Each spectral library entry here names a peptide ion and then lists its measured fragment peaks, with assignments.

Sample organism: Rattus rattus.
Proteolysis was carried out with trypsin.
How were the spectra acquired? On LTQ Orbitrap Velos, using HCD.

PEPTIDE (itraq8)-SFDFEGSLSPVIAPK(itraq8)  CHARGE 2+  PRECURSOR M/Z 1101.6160
103.088	8	?
129.102	13	?
130.086	11	?
139.087	11	?
141.094	27	?
143.101	23	?
145.102	24	?
147.109	17	?
149.116	6	?
157.098	16	?
159.104	11	?
161.111	16	?
163.111	12	?
165.119	7	?
167.083	8	?
169.134	45	?
183.113	6	?
185.093	12	?
187.126	9	?
188.153	6	?
197.129	31	?
199.099	7	?
201.106	20	?
201.123	8	?
201.184	100	?
202.091	7	?
203.184	59	?
205.190	30	?
207.113	10	?
213.115	6	?
215.122	20	?
219.194	25	?
221.194	13	?
233.132	9	?
235.108	19	?
244.165	7	?
256.092	6	?
263.104	12	?
266.151	6	?
277.119	14	?
280.165	7	?
284.178	14	?
293.132	19	?
305.210	7	tag ion
330.184	9	?
350.135	7	?
362.230	7	?
364.251	7	a1
374.232	52	?
392.243	39	b1
429.091	12	?
436.152	12	?
445.120	61	?
451.315	17	y1
493.306	7	?
511.313	15	a2
521.299	7	b2-H2O
539.310	11	b2
548.368	16	y2
636.328	12	b3-H2O
654.338	73	b3
773.404	9	a4
801.401	12	b4
930.447	7	b5
Chance of being right: 0.99

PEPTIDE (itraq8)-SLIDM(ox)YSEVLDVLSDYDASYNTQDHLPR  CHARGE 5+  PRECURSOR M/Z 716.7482
136.076	15	immonium Y
187.107	2	?
199.070	2	?
201.123	2	?
217.082	2	?
229.118	4	?
251.102	3	?
263.067	3	?
272.173	9	y2
279.098	2	?
316.151	3	int SEV
328.184	4	int VLD
385.261	2	y3
392.244	3	b1
429.089	20	?
440.739	3	?
445.120	100	?
445.224	2	?
454.209	2	?
487.311	2	b2-H2O
505.325	10	b2
522.271	2	?
522.319	3	y4
556.778	2	?
557.281	3	?
572.797	2	?
615.798	4	y10++
618.412	7	b3
621.305	4	?
630.308	2	?
630.799	2	?
637.343	2	y5
651.311	6	y11++
671.333	2	?
679.832	3	?
708.828	5	y12++
733.437	7	b4
736.898	2	?
765.412	2	y6
782.370	2	?
790.366	5	y13++
790.864	6	y13++ isotope
847.875	6	y14++
848.374	8	y14++ isotope
866.454	3	y7
880.475	6	b5
882.884	4	y15-NH3++
891.393	12	y15++
891.889	19	y15++ isotope
939.429	5	y16-NH3++
947.931	6	y16++
948.431	11	y16++ isotope
980.496	4	y8
1043.521	3	b6
1054.969	2	y18++
1055.500	3	?
1055.978	3	?
1112.542	2	b7-H2O
1143.552	2	y9
1259.628	2	b8
1507.093	2	?
1516.445	2	?
1523.304	3	?
1549.146	3	?
Chance of being right: 0.99

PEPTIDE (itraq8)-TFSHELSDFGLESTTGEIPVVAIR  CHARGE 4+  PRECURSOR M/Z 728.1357
102.055	13	immonium E
110.071	8	immonium H
143.118	3	int GL-CO
169.134	12	int PV-CO
171.077	3	?
171.112	3	int GL
175.119	14	y1
181.061	4	?
185.092	6	?
187.071	4	int GE
197.129	15	int PV
243.134	5	int EL
254.113	3	?
271.176	4	y2-NH3
288.119	8	int TGE
288.202	3	y2
296.197	9	int PVV
327.719	10	y6++
342.215	3	y3-NH3
353.148	3	?
359.239	6	y3
367.235	10	int PVVA
375.214	5	?
380.209	3	b4-H2O++
389.213	12	b4++
439.734	7	?
444.728	3	b5-H2O++
445.123	3	?
453.733	43	b5++
458.309	15	y4
496.283	3	?
510.275	18	b6++
520.240	3	?
544.787	9	b7-H2O++
553.324	5	b2
553.791	10	b7++
557.378	7	y5
602.302	12	b8-H2O++
611.305	51	b8++
622.342	3	b3-H2O
637.405	5	y6-NH3
640.360	11	b3
654.431	100	y6
670.841	10	?
671.346	11	?
684.839	11	b9++
699.850	3	?
704.347	11	b10-H2O++
712.849	4	?
713.349	73	b10++
755.897	4	?
756.391	5	?
767.511	13	y7
769.893	11	b11++
777.421	6	b4
834.414	8	b12++
896.558	9	y8
897.548	3	y8 isotope
906.461	9	b5
953.580	27	y9
955.564	3	?
1019.542	6	b6
1054.628	11	y10
1221.600	4	b8
Chance of being right: 0.99

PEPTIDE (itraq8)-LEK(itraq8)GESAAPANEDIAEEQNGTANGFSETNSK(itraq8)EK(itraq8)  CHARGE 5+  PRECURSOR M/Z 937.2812
106.779	3	?
106.834	2	?
143.101	3	?
145.102	4	?
147.109	3	?
201.087	4	int AE
201.184	10	?
203.184	6	?
205.191	3	?
219.194	8	?
221.195	4	?
223.201	2	?
240.098	3	?
244.094	2	int NE
283.140	3	int PAN
305.209	5	tag ion
359.121	3	int NED
412.186	4	int PANE
418.294	6	b1
429.089	15	?
445.120	100	?
451.315	8	y1
527.210	17	int PANED
547.332	2	b2
580.363	3	y2
583.349	3	b5++
598.254	3	?
602.663	3	?
602.999	4	?
609.348	4	?
626.875	3	b6++
653.384	3	b7-H2O++
662.386	13	b7++
683.916	4	?
697.403	3	?
697.906	42	b8++
765.936	3	y8++
766.431	4	y8++ isotope
781.951	8	b10++
838.968	6	b11++
839.469	7	y9++
867.976	14	y10++
883.095	4	?
903.496	6	b12++
904.459	23	?
916.474	2	y11-NH3++
925.489	11	?
952.011	4	b13-H2O++
960.501	5	y12++
961.006	59	b13++
962.497	2	?
1017.547	6	b14++
1031.522	2	?
1040.047	6	?
1052.009	4	?
1053.038	3	?
1053.569	5	?
1097.056	3	?
1097.574	4	?
1118.086	3	?
1152.587	2	?
1204.063	2	?
1204.568	4	?
1394.807	5	b8
Chance of being right: 0.90

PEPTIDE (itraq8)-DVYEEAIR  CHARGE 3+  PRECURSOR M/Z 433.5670
136.076	7	immonium Y
153.107	1	?
175.119	3	y1
208.953	1	?
210.950	2	?
254.995	2	?
304.161	1	?
359.240	2	y3
361.026	3	?
363.024	7	?
420.236	9	b1
429.089	8	?
444.734	1	?
444.934	1	?
445.120	100	?
445.243	5	?
488.283	4	y4
491.311	1	a2
519.305	5	b2
599.314	1	y5-H2O
617.325	6	y5
682.367	2	b3
780.388	2	y6
Chance of being right: 0.99